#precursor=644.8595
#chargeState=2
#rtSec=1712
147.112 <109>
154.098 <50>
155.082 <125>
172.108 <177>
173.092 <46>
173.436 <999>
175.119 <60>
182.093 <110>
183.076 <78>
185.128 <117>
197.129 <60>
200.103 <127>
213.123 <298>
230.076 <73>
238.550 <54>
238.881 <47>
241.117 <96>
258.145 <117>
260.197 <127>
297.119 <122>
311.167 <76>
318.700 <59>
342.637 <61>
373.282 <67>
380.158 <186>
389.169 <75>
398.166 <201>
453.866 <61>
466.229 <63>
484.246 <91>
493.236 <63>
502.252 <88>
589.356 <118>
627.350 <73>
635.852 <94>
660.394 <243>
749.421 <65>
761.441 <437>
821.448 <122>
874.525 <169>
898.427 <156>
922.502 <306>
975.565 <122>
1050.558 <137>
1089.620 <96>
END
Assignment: QANTLTATDILK
Reliability: firm, 99%
PTMs: none; Monoisotopic mass: 1287.7034 Da; Intensity explained: 45%; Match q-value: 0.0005; Organism: Clostridioides difficile; Measured neutral mass: 1287.704 Da; Residues whose order the peaks leave open: Q1-A2, T8-D9
Fragment annotation: 147.112 is y1; 260.197 is y2; 373.282 is y3; 589.356 is y5; 660.394 is y6; 761.441 is y7; 874.525 is y8; 975.565 is y9; 1089.620 is y10; 200.103 is b2; 182.093 is b2-H2O; 183.076 is b2-NH3; 297.119 is b3-NH3; 398.166 is b4-NH3; 898.427 is b9-H2O; 172.108 is a2; 635.852 is precursor-H2O 2+; 155.082 is int. TA-H2O; 173.092 is int. TA; 389.169 is int. TATD

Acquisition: The sample under study is from Clostridioides difficile 630. Sample details: strain: 630; material: cell lysate; extract: RNA-bait pull-down eluate (streptavidin beads). The peptides come from proteins digested with trypsin. These are HCD spectra acquired on Orbitrap Fusion.